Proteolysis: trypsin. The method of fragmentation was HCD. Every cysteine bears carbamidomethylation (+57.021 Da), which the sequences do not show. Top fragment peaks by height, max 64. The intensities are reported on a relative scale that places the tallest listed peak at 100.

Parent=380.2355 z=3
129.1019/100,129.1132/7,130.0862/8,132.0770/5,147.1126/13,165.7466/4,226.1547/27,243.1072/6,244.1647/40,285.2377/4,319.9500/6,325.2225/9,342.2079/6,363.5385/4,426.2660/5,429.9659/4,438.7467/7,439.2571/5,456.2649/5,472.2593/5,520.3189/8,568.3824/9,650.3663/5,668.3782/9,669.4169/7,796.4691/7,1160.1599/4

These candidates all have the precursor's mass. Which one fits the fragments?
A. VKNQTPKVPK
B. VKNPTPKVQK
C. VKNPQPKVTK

Best fit: A

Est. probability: 99%
Annotated peaks:
147.1126  y1
244.1647  y2
568.3824  y5
669.4169  y6
456.2649  y8^2
520.3189  y9^2
342.2079  b3
668.3782  b6
796.4691  b7
129.1019  y1-H2O
130.0862  y1-NH3
226.1547  y2-H2O
325.2225  y3-H2O
650.3663  b6-H2O